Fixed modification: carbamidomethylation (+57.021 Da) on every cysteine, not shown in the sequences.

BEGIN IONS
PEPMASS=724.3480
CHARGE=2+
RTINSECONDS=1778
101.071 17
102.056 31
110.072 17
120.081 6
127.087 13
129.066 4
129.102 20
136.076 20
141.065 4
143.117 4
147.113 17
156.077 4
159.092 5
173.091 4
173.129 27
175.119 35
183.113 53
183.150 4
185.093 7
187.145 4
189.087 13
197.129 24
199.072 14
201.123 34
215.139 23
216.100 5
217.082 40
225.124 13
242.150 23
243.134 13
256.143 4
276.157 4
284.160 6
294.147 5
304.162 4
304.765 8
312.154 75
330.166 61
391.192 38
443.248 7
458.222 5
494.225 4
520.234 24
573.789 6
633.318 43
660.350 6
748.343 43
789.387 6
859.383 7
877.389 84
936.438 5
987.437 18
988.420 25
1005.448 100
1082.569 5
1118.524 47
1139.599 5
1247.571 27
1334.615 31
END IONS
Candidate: ISELQEDLESER (99%)
Modifications: none | Calculated monoisotopic mass: 1446.6838 Da | Mass error: -1.6 ppm | Matched intensity: 81% | From protein: Myosin-9 (MYH9, P35579) | Organism: Homo sapiens | Order not fixed by the main ion series: none
Peak labels:
* 101.071 = imm Q
* 102.056 = imm E
* 173.129 = a2
* 175.119 = y1
* 183.113 = b2-H2O
* 189.087 = internal SE-CO
* 199.072 = internal SE-H2O
* 201.123 = b2
* 215.139 = internal EL-CO
* 217.082 = internal SE
* 225.124 = internal EL-H2O
* 242.150 = internal LQ
* 243.134 = internal EL
* 304.162 = y2
* 312.154 = b3-H2O
* 330.166 = b3
* 391.192 = y3
* 443.248 = b4
* 458.222 = internal SELQ
* 494.225 = y8-H2O(2+)
* 520.234 = y4
* 633.318 = y5
* 748.343 = y6
* 859.383 = y7-H2O
* 877.389 = y7
* 987.437 = y8-H2O
* 988.420 = y8-NH3
* 1005.448 = y8
* 1118.524 = y9
* 1247.571 = y10
* 1334.615 = y11

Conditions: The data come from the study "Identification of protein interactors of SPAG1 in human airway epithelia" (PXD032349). The sample was taken from Homo sapiens. The digesting enzyme was trypsin. Fragmentation was carried out by HCD, with Q Exactive HF as the instrument.